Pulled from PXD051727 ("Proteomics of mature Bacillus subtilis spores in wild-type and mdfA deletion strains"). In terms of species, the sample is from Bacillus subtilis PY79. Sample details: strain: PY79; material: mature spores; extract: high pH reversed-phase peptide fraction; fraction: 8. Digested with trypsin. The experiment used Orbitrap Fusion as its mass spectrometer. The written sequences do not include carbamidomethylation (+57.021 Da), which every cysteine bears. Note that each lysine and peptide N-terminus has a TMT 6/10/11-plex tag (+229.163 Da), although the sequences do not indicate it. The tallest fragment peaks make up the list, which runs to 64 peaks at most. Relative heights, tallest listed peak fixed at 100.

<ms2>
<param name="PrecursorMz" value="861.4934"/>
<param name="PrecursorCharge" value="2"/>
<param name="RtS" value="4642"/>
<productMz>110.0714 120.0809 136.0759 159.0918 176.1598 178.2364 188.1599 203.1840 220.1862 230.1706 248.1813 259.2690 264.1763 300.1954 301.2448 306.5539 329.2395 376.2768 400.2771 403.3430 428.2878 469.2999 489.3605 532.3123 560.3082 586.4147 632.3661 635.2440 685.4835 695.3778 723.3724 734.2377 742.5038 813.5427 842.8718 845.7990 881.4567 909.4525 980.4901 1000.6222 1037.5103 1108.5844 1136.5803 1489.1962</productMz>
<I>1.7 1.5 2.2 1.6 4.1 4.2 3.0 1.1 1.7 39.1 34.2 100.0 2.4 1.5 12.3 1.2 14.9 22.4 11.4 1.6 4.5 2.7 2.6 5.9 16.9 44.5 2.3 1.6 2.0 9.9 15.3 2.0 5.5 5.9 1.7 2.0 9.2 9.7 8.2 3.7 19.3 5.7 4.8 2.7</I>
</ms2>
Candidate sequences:
* VACYWAGVPLK (confidence 0.99)
Modifications: only the fixed ones | Elemental formula: C76[13C]8H130N16[15N]2O18S | Theoretical neutral mass: 1720.9740 Da | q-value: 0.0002 | Protein match: Fatty-acid peroxygenase (cypC, O31440) | Taxon: Bacillus subtilis | Precursor neutral mass: 1720.972 Da
Ion assignments: 586.41 y3; 230.17 cleaved tag; 376.28 y1; 1037.51 b7; 560.31 b3; 723.37 b4; 329.24 b1; 301.24 a1; 400.28 b2; 695.38 a4; 909.45 b5; 881.46 a5; 980.49 b6; 532.31 a3; 813.54 y6; 1108.58 a8; 742.50 y5; 1136.58 b8; 489.36 y2; 136.08 imm(Y); 685.48 y4; 159.09 imm(W)